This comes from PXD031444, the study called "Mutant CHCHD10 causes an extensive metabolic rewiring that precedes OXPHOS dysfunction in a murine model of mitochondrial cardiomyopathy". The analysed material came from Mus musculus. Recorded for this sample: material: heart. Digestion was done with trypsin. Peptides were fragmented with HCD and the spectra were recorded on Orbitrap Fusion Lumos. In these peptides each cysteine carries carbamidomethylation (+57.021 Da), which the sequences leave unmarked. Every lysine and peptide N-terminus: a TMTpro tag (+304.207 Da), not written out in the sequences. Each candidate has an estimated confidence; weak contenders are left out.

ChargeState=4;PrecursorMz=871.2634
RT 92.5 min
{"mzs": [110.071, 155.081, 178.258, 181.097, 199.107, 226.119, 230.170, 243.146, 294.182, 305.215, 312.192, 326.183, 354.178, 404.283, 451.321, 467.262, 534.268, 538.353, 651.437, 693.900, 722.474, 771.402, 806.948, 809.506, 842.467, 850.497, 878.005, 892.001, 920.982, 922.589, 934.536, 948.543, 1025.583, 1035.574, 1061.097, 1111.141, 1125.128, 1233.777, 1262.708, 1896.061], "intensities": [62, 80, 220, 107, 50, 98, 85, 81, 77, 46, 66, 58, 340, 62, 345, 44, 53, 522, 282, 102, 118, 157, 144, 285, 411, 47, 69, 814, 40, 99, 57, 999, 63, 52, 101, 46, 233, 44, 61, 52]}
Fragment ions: 451.321: y1, 538.353: y2, 651.437: y3, 722.474: y4, 809.506: y5, 922.589: y6, 1233.777: y9, 404.283: b1, 693.900: b9++, 806.948: b11++, 842.467: b12++, 892.001: b13++, 948.543: b14++, 1025.583: b16++, 1061.097: b17++, 1125.128: b18++, 155.081: int PG, 181.097: int PT-H2O, 199.107: int PT, 226.119: int QP, 294.182: int PTL-H2O, 312.192: int PTL, 354.178: int PGAQ, 305.215: whole tag
Sequence: VLVQVREEEPEAVLPGAQPTLISAISK 0.99
Modifications: only the fixed ones
Calculated monoisotopic mass: 3481.0053 Da
Backbone bonds with an ion: 15 of 26
Source protein: Fatty acid synthase (Fasn, P19096)
Order not shown by the fragments: L2-E9, P10-E11, P15-G16, P19-L21